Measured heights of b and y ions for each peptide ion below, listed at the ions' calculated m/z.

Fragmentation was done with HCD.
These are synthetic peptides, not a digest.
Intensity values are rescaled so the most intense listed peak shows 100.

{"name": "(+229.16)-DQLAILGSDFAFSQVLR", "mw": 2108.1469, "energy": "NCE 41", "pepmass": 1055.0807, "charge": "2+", "mass_to_charge": [175.119, 288.203, 345.197, 387.271, 473.256, 515.330, 586.340, 602.362, 657.377, 749.430, 770.461, 820.468, 883.545, 940.567, 967.536, 1027.599, 1082.563, 1142.625, 1169.595, 1226.616, 1289.694, 1339.700, 1360.731, 1452.785, 1523.822, 1636.906, 1764.964], "intensity": [40, 7, 94, 5, 100, 5, 72, 6, 92, 4, 45, 5, 11, 4, 36, 1, 3, 14, 2, 8, 3, 8, 2, 4, 4, 1, 2], "label": ["y1", "y2", "b1", "y3", "b2", "y4", "b3", "y5", "b4", "y6", "b5", "y7", "b6", "b7", "y8", "b8", "y9", "b9", "y10", "y11", "b10", "y12", "b11", "y13", "y14", "y15", "y16"]}

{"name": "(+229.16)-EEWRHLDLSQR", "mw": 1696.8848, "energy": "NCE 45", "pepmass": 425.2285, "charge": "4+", "mass_to_charge": [175.119, 303.178, 323.170, 359.213, 390.210, 415.722, 484.251, 488.255, 503.294, 540.793, 598.307, 618.321, 674.335, 731.405, 830.436, 967.495], "intensity": [100, 29, 2, 61, 84, 94, 16, 95, 39, 3, 10, 17, 36, 2, 19, 3], "label": ["y1", "y2", "b5+++", "b1", "y3", "b4++", "b5++", "b2", "y4", "b6++", "b7++", "y5", "b3", "y6", "b4", "b5"]}

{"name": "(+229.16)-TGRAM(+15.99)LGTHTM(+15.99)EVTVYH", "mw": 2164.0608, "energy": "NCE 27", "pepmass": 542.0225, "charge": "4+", "mass_to_charge": [156.077, 319.140, 390.880, 418.208, 424.562, 473.574, 498.229, 516.588, 519.256, 549.611, 583.294, 585.816, 616.317, 618.325, 636.340, 747.367, 774.379, 874.437], "intensity": [100, 17, 4, 2, 9, 7, 4, 24, 7, 17, 13, 20, 7, 4, 4, 4, 2, 2], "label": ["y1", "y2", "b9+++", "y3", "b10+++", "b11+++", "y8++", "b12+++", "y4", "b13+++", "b14+++", "b9++", "b15+++", "y5", "b10++", "y6", "b12++", "b14++"]}

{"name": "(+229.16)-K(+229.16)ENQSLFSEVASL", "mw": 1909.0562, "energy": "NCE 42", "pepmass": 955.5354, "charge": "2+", "mass_to_charge": [132.102, 219.134, 290.171, 579.848, 587.428, 653.382, 696.898, 716.471, 761.419, 830.514, 958.572, 1045.604, 1158.688, 1305.757], "intensity": [16, 29, 2, 100, 20, 47, 24, 9, 11, 11, 11, 16, 7, 2], "label": ["y1", "y2", "y3", "b6++", "b1", "b7++", "b8++", "b2", "b9++", "b3", "b4", "b5", "b6", "b7"]}

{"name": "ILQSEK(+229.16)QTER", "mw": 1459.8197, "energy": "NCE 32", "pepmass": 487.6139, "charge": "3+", "mass_to_charge": [175.119, 227.175, 304.162, 405.209, 445.766, 510.288, 533.268, 553.804, 617.833, 674.375], "intensity": [8, 6, 1, 2, 7, 6, 2, 44, 100, 47], "label": ["y1", "b2", "y2", "y3", "y5++", "y6++", "y4", "y7++", "y8++", "y9++"]}

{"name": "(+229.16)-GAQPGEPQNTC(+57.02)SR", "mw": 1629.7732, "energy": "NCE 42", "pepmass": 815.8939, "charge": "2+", "mass_to_charge": [175.119, 262.151, 287.192, 358.229, 422.182, 486.287, 523.229, 637.272, 640.362, 769.404, 862.384, 994.516, 1048.448, 1145.500], "intensity": [15, 10, 33, 70, 9, 100, 7, 8, 17, 59, 71, 7, 6, 39], "label": ["y1", "y2", "b1", "b2", "y3", "b3", "y4", "y5", "b5", "b6", "y7", "b8", "y9", "y10"]}

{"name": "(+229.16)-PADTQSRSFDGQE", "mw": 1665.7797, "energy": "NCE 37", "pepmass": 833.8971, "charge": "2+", "mass_to_charge": [276.119, 398.260, 493.267, 513.287, 536.783, 610.317, 614.335, 667.831, 696.341, 742.393, 760.371, 829.425, 838.369, 1053.460, 1154.507, 1269.534, 1340.571], "intensity": [1, 8, 9, 49, 3, 4, 5, 100, 5, 9, 10, 5, 2, 3, 25, 5, 2], "label": ["y2", "b2", "b7++", "b3", "b8++", "b9++", "b4", "b10++", "b11++", "b5", "b12++", "b6", "y7", "y9", "y10", "y11", "y12"]}

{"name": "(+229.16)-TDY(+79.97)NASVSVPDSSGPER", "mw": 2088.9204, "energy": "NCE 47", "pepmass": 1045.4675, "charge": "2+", "mass_to_charge": [175.119, 304.162, 331.218, 401.214, 446.245, 458.236, 545.268, 632.300, 689.274, 747.327, 803.317, 844.380, 874.355, 961.387, 1030.480, 1216.580, 1287.618], "intensity": [74, 3, 27, 16, 99, 23, 14, 100, 11, 3, 25, 18, 11, 6, 5, 3, 2], "label": ["y1", "y2", "b1", "y3", "b2", "y4", "y5", "y6", "b3", "y7", "b4", "y8", "b5", "b6", "y10", "y12", "y13"]}

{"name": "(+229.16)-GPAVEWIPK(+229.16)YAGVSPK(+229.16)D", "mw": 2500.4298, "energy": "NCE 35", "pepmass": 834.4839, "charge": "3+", "mass_to_charge": [287.192, 384.244, 455.282, 491.303, 554.350, 588.355, 675.387, 683.393, 711.922, 718.937, 760.448, 774.456, 800.469, 816.990, 831.477, 835.987, 864.498, 869.472, 902.514, 910.030, 914.032, 957.548, 974.551, 982.556, 1024.085, 1065.578, 1108.130, 1422.836, 1519.888], "intensity": [21, 2, 14, 2, 23, 40, 32, 54, 3, 25, 100, 5, 17, 13, 23, 14, 13, 50, 18, 5, 11, 9, 7, 37, 2, 12, 5, 1, 13], "label": ["b1", "b2", "b3", "y2", "b4", "y3", "y4", "b5", "y9++", "b9++", "y10++", "y5", "b10++", "y11++", "y6", "b11++", "b12++", "b6", "y7", "y12++", "b13++", "b14++", "y13++", "b7", "y14++", "y8", "y16++", "y9", "y10"]}

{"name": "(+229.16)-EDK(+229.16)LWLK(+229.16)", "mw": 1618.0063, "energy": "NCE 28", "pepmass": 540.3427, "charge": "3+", "mass_to_charge": [359.213, 376.276, 416.252, 472.794, 474.240, 489.360, 565.834, 573.394, 622.376, 630.908, 675.439, 788.523], "intensity": [9, 15, 22, 30, 55, 25, 37, 100, 31, 15, 13, 8], "label": ["b1", "y1", "b3++", "b4++", "b2", "y2", "b5++", "y5++", "b6++", "y6++", "y3", "y4"]}

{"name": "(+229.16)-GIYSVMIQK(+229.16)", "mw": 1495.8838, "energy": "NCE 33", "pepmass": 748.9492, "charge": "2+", "mass_to_charge": [287.192, 376.276, 400.276, 504.334, 563.339, 617.418, 650.371, 748.459, 749.440, 847.527, 880.480, 934.559, 993.564, 1097.623, 1121.623], "intensity": [2, 4, 4, 4, 3, 3, 3, 23, 100, 1, 4, 2, 3, 3, 1], "label": ["b1", "y1", "b2", "y2", "b3", "y3", "b4", "y4", "b5", "y5", "b6", "y6", "b7", "y7", "b8"]}